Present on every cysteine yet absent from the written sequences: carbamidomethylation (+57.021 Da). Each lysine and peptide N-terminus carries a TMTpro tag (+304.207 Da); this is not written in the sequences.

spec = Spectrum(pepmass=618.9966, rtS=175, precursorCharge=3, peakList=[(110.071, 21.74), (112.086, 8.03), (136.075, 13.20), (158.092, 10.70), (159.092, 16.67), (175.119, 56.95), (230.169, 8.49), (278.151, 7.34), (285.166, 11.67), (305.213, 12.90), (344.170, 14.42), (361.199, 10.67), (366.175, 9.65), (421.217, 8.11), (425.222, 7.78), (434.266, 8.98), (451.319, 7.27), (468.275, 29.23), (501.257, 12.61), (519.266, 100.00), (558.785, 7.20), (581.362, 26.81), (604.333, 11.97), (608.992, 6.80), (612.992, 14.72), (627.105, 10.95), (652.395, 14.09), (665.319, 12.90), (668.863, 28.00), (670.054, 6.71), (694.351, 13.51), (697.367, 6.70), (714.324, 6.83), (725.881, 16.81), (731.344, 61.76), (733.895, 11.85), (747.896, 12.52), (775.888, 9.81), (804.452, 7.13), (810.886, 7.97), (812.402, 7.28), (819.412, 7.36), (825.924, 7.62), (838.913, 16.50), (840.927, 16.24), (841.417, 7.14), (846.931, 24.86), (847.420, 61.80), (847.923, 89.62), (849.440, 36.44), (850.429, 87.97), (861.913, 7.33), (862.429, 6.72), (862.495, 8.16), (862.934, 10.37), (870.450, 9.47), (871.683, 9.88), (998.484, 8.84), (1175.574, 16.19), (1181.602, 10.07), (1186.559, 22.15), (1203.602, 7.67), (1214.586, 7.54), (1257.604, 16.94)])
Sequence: YIASTQRPDGTWR
Match confidence: 99%
PTMs: only the fixed ones; Bond coverage: 9 of 12; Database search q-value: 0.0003; Stretches of unproven order: T5-R7, P8-D9
Labelled peaks: 112.086 immonium R-NH3; 136.075 immonium Y; 158.092 y1-NH3; 159.092 immonium W; 175.119 y1; 285.166 internal-QR; 305.213 whole tag; 344.170 y2-NH3; 361.199 y2; 366.175 y6^2; 468.275 b1; 501.257 y4-H2O; 519.266 y4; 558.785 y9^2; 581.362 b2; 612.992 precursor-H2O^3; 652.395 b3; 668.863 b9^2; 694.351 y12^2; 697.367 b10^2; 714.324 y6-NH3; 731.344 y6; 747.896 b11^2; 840.927 b12^2; 998.484 y8-NH3; 1186.559 y10-NH3; 1203.602 y10; 1257.604 y11-NH3

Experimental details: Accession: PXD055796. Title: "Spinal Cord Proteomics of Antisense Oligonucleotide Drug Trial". Sampled organism(s): Homo sapiens. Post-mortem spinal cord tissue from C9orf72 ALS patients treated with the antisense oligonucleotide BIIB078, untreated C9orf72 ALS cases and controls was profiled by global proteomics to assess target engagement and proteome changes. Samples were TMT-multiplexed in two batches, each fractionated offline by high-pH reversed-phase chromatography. Experimental condition: run type: fraction series; material: spinal cord tissue; extract: high-pH reversed-phase peptide fraction; fraction: 87. enzyme=trypsin. Measured on Orbitrap Astral (HCD).